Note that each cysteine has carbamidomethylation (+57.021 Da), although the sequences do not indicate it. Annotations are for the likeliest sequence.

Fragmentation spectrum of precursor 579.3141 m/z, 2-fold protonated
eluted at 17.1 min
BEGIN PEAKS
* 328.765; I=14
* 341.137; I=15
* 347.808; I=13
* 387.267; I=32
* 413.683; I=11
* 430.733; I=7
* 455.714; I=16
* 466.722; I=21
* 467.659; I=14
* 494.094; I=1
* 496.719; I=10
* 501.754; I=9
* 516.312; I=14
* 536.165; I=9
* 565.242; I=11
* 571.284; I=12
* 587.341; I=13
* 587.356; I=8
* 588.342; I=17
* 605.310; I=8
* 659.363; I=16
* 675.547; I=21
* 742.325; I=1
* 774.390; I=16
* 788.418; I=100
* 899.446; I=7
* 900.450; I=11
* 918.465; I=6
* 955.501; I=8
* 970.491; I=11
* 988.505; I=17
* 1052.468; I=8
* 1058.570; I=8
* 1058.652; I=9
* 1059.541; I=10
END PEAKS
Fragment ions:
387.27  y3
516.31  y4
587.36  y5
788.42  y7
1058.57  y10
571.28  b6
899.45  y8-NH3
970.49  y9-NH3
Top hit: VAAQNSAEVIR (very strong)
Chemical formula: C48H84N16O17
Calculated monoisotopic mass: 1156.6200 Da
Precursor mass error: -5.5 ppm
Intensity explained: 38%
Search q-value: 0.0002
From protein: Stanniocalcin-1 (STC1, Q9N0T1)
Residues: 34-44
Protein's organism: Bos taurus

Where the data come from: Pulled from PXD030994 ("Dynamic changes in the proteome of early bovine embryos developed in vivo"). The sample was sourced from Bos taurus. Conditions of this sample: strain: Holstein (donor dams); material: pooled embryos; setting: developed in vivo; time: 8-12 cell stage. The protease used was trypsin. The peptides were measured on timsTOF Pro.